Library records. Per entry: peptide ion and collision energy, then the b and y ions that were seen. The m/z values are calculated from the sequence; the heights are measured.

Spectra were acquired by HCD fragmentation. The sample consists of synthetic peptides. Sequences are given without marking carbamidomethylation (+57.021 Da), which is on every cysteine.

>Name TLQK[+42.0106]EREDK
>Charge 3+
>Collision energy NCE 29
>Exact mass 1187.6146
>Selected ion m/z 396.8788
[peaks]
147.1128 <58> [y1]
215.1390 <37> [b2]
262.1397 <40> [y2]
338.6667 <7> [y5++]
423.7194 <61> [y6++]
487.7487 <100> [y7++]
544.2908 <77> [y8++]
547.2834 <26> [y4]
676.3260 <40> [y5]
846.4316 <46> [y6]

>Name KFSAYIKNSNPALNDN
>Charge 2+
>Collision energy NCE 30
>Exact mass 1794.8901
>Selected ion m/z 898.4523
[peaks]
133.0608 <9> [y1]
248.0877 <28> [y2]
276.1707 <23> [b2]
362.1306 <47> [y3]
363.2027 <11> [b3]
434.2398 <16> [b4]
475.2147 <25> [y4]
546.2518 <4> [y5]
577.3036 <6> [b10++]
597.3031 <38> [b5]
625.8300 <10> [b11++]
643.3046 <100> [y6]
661.3486 <54> [b12++]
710.3872 <71> [b6]
717.8906 <50> [b13++]
757.3475 <7> [y7]
774.9121 <27> [b14++]
832.4255 <48> [b15++]
838.4822 <29> [b7]
952.5251 <12> [b8]
1039.5571 <12> [b9]
1086.5175 <28> [y10]
1153.6000 <82> [b10]
1199.6014 <11> [y11]
1250.6528 <4> [b11]
1321.6899 <28> [b12]
1362.6648 <10> [y12]
1433.7019 <5> [y13]
1434.7739 <30> [b13]
1520.7340 <13> [y14]
1667.8024 <3> [y15]

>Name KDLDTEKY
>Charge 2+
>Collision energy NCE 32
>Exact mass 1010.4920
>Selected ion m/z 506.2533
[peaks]
182.0812 <100> [y1]
244.1292 <32> [b2]
310.1761 <95> [y2]
357.2133 <27> [b3]
439.2187 <14> [y3]
472.2402 <50> [b4]
540.2664 <32> [y4]
573.2878 <23> [b5]
655.2933 <27> [y5]
702.3304 <91> [b6]
768.3774 <36> [y6]
830.4254 <36> [b7]
883.4044 <86> [y7]

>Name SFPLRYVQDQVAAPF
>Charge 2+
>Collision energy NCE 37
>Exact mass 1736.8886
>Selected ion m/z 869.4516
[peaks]
166.0863 <4> [y1]
235.1077 <4> [b2]
263.1390 <100> [y2]
332.1605 <1> [b3]
334.1761 <5> [y3]
445.2445 <12> [b4]
496.2716 <1> [b8++]
601.3456 <4> [b5]
747.3672 <1> [y7]
764.4090 <2> [b6]
863.4774 <4> [b7]
991.5359 <5> [b8]
1106.5629 <27> [b9]
1234.6215 <10> [b10]
1333.6899 <3> [b11]
1404.7271 <8> [b12]
1475.7642 <6> [b13]

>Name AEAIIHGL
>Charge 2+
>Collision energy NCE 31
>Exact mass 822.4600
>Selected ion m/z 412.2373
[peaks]
132.1019 <8> [y1]
201.0870 <55> [b2]
272.1241 <11> [b3]
276.6788 <4> [y5++]
326.1823 <100> [y3]
439.2664 <29> [y4]
552.3504 <14> [y5]
623.3875 <31> [y6]
752.4301 <4> [y7]

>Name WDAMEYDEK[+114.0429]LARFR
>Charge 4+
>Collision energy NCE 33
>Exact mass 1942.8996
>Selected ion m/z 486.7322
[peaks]
175.1190 <7> [y1]
275.1664 <2> [y4++]
302.1135 <8> [b2]
322.1874 <3> [y2]
331.7085 <7> [y5++]
373.1506 <16> [b3]
437.8983 <3> [y9+++]
452.7774 <18> [y6++]
504.1911 <3> [b4]
517.2987 <54> [y7++]
574.8122 <100> [y8++]
633.2337 <3> [b5]
656.3439 <67> [y9++]
720.8651 <44> [y10++]
786.3854 <14> [y11++]

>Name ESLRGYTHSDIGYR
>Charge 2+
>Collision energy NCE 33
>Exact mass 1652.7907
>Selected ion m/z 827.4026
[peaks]
175.1190 <23> [y1]
395.2037 <6> [y3]
486.2671 <11> [b4]
508.2878 <100> [y4]
573.7623 <21> [b10++]
630.3044 <5> [b11++]
658.8151 <6> [b12++]
710.3468 <6> [y6]
719.3653 <5> [y12++]
762.8813 <20> [y13++]
847.4057 <11> [y7]
948.4534 <15> [y8]
1146.5175 <74> [b10]
1168.5382 <28> [y10]

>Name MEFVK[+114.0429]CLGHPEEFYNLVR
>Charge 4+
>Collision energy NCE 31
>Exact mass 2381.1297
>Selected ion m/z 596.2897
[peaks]
175.1190 <19> [y1]
194.1394 <3> [y3++]
251.1608 <3> [y4++]
261.0904 <53> [b2]
274.1874 <31> [y2]
332.6925 <2> [y5++]
375.1862 <2> [b5++]
387.2714 <37> [y3]
408.1588 <36> [b3]
501.3144 <100> [y4]
507.2272 <10> [b4]
524.5709 <2> [b12+++]
583.7957 <18> [y9++]
608.7837 <3> [b9++]
625.9772 <10> [y14+++]
652.3251 <6> [y10++]
657.3101 <2> [b10++]
659.0000 <10> [y15+++]
664.3777 <30> [y5]
680.8359 <9> [y11++]
708.0228 <13> [y16+++]
721.8314 <7> [b11++]
737.3779 <12> [y12++]
749.3651 <5> [b5]
786.3527 <33> [b12++]
811.4461 <7> [y6]
817.3932 <27> [y13++]
859.8869 <20> [b13++]
909.3957 <2> [b6]
938.4622 <17> [y14++]
940.4887 <7> [y7]
987.9963 <4> [y15++]
998.4400 <3> [b15++]
1022.4798 <3> [b7]
1069.5312 <3> [y8]
1166.5841 <17> [y9]
1216.5602 <5> [b9]